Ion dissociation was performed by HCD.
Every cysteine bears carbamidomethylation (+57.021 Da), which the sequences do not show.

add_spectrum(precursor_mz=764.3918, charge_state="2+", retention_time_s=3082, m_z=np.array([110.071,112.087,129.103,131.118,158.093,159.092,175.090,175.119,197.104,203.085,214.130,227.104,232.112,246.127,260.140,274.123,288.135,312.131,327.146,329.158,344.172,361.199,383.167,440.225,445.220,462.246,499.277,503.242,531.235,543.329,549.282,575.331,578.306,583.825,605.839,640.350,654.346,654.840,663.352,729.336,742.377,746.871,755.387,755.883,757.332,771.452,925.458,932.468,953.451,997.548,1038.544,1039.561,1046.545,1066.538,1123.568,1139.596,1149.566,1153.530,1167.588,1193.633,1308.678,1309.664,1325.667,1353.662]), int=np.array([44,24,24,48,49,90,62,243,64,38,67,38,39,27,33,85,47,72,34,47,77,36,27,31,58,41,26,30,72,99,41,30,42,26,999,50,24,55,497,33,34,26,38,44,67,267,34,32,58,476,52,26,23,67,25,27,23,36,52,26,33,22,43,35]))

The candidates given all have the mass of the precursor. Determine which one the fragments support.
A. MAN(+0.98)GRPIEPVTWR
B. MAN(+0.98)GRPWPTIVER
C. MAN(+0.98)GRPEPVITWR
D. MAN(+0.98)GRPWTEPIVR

Choose C, MAN(+0.98)GRPEPVITWR.

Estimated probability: 0.99
Labelled peaks:
y1	175.119
y2	361.199
y3	462.246
y4	575.331
y6	771.452
y8	997.548
y8²⁺	499.277
y10²⁺	605.839
y11²⁺	663.352
b2	203.085
b5	531.235
b7	757.332
b9	953.451
b10	1066.538
b11	1167.588
b12	1353.662
y1-NH3	158.093
y2-NH3	344.172
y3-NH3	445.220
y11-NH3	1308.678
y11-H2O²⁺	654.346
y11-NH3²⁺	654.840
b11-H2O	1149.566
a2	175.090
a5	503.242
a7	729.336
a9	925.458
a10	1038.544
a11	1139.596
a12	1325.667
precursor-H2O²⁺	755.387
precursor-NH3²⁺	755.883
int(GR)	214.130
int(PE)	227.104
int(TW-CO)	260.140
int(TW)	288.135
int(N(+0.98)GR)	329.158
int(GRPE)	440.225
Imm-R-NH3	112.087
Imm-W	159.092